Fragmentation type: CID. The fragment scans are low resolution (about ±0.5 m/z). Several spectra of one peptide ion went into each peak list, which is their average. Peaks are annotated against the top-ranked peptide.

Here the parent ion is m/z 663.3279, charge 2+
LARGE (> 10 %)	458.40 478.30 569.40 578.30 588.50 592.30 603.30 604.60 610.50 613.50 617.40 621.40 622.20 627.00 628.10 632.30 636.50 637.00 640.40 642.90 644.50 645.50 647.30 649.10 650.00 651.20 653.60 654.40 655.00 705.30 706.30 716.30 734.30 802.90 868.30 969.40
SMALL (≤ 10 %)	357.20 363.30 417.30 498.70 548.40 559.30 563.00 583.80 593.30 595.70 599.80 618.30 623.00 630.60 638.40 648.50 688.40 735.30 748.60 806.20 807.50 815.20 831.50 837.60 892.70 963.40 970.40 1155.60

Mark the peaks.
654.40 precursor-18(2+), 578.30 y9(2+), 705.30 y6, 868.30 y7, 592.30 y5, 969.40 y8, 621.40 b5, 734.30 b6, 603.30 b5-18, 706.30 y6+i, 458.40 b4, 478.30 y4, 716.30 b6-18, 1155.60 y9, 593.30 y5+i, 363.30 y3, 970.40 y8+i, 963.40 b8, 357.20 b3, 831.50 b7-17, 688.40 y6-17, 735.30 b6+i

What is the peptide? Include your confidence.
VAWTYINDSTR
Est. probability: 99%